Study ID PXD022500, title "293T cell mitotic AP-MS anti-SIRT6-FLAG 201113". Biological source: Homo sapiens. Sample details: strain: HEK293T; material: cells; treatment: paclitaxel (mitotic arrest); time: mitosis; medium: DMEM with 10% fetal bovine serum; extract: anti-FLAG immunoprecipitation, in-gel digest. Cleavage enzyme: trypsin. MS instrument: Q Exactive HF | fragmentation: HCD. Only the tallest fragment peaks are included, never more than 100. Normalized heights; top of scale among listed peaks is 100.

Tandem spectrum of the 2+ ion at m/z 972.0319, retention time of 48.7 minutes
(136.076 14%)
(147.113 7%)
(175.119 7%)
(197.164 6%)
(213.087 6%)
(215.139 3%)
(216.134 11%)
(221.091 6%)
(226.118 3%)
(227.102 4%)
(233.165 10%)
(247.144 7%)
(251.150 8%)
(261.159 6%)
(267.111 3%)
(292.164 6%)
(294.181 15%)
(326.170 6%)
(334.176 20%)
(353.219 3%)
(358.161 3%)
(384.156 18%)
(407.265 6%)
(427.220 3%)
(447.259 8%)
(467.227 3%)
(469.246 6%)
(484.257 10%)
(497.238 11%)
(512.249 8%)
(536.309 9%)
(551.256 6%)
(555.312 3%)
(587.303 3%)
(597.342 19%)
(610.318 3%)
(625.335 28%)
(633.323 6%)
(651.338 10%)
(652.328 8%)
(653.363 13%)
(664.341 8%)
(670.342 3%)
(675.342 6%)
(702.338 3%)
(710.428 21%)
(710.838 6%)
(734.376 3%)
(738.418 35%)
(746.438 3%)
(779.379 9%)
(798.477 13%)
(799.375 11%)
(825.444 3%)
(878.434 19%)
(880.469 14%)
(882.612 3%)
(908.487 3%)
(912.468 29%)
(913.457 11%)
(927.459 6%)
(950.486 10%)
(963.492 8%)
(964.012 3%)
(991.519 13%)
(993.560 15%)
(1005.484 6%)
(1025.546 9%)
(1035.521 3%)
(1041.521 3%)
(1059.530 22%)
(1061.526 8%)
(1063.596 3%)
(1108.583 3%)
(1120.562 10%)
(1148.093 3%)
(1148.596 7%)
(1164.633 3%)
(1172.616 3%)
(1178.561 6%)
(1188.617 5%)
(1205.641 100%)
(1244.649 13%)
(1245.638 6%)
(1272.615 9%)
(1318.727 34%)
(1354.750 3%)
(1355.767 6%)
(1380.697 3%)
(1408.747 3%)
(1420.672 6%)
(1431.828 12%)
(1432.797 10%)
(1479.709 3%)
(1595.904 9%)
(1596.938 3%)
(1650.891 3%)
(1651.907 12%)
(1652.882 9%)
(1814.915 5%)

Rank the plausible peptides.
KYGYILPDITKDELFK
Conf.: 0.99

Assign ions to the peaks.
m/z 147.113: y1
m/z 294.181: y2
m/z 407.265: y3
m/z 536.309: y4
m/z 651.338: y5
m/z 880.469: y7
m/z 993.560: y8
m/z 1108.583: y9
m/z 1205.641: y10
m/z 1318.727: y11
m/z 1431.828: y12
m/z 1651.907: y14
m/z 292.164: b2
m/z 512.249: b4
m/z 625.335: b5
m/z 738.418: b6
m/z 950.486: b8
m/z 1063.596: b9
m/z 1164.633: b10
m/z 825.444: b14^2+
m/z 633.323: y5-18
m/z 1188.617: y10-17
m/z 484.257: a4
m/z 597.342: a5
m/z 710.428: a6
m/z 326.170: int. LPD
m/z 334.176: int. GYI
m/z 358.161: int. DEL
m/z 384.156: int. YGY
m/z 427.220: int. PDIT
m/z 447.259: int. GYIL
m/z 497.238: int. YGYI
m/z 555.312: int. PDITK
m/z 670.342: int. PDITKD
m/z 136.076: Y immonium

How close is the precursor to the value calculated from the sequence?
+2.1 ppm, based on a calculated m/z of 972.0299.